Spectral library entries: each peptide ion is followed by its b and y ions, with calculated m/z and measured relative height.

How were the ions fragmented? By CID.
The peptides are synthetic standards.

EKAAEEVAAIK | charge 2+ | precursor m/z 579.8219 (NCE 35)
258.145 8 b2
260.197 8 y2
329.182 14 b3
331.234 6 y3
400.219 17 b4
402.271 11 y4
414.709 3 b8 2+
450.227 3 b9 2+
451.253 8 y9 2+
501.340 92 y5
506.769 11 b10 2+
515.301 72 y10 2+
529.262 8 b5
630.382 33 y6
658.304 3 b6
757.373 3 b7
759.425 36 y7
828.410 6 b8
830.462 42 y8
899.447 6 b9
901.499 100 y9
1012.531 14 b10

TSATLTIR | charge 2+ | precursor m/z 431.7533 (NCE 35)
175.119 5 y1
189.087 33 b2
251.671 2 y4 2+
260.124 4 b3
288.203 8 y2
302.195 1 y5 2+
337.713 7 y6 2+
361.172 17 b4
381.229 2 y7 2+
389.251 40 y3
474.256 10 b5
502.335 26 y4
575.304 3 b6
603.382 43 y5
674.420 100 y6
688.388 6 b7
761.452 5 y7

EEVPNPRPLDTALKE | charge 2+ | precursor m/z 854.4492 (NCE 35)
259.092 4 b2
276.155 10 y2
358.161 2 b3
389.239 6 y3
460.277 2 y4
561.324 34 y5
569.257 1 b5
570.325 4 y10 2+
624.815 1 b11 2+
627.346 1 y11 2+
660.333 10 b12 2+
676.351 100 y6
716.875 15 b13 2+
725.407 94 y13 2+
780.923 9 b14 2+
789.928 35 y14 2+
822.410 12 b7
886.488 9 y8
1032.547 6 b9
1042.589 1 y9
1139.642 18 y10
1147.574 59 b10
1248.622 6 b11
1253.685 3 y11
1319.659 22 b12
1350.738 24 y12
1432.743 74 b13

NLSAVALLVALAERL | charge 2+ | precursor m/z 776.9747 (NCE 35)
288.203 4 y2
417.246 8 y3
442.782 1 y8 2+
485.272 4 b5
488.283 14 y4
556.309 2 b6
584.377 1 y11 2+
601.367 19 y5
619.895 9 y12 2+
663.411 10 y13 2+
669.393 6 b7
672.404 11 y6
711.427 100 b14 2+
719.953 4 y14 2+
771.472 3 y7
782.477 3 b8
881.545 11 b9
884.556 5 y8
952.583 22 b10
997.640 3 y9
1065.667 16 b11
1068.678 2 y10
1136.704 11 b12
1167.746 2 y11
1238.783 1 y12
1265.746 8 b13
1325.815 3 y13
1421.848 1 b14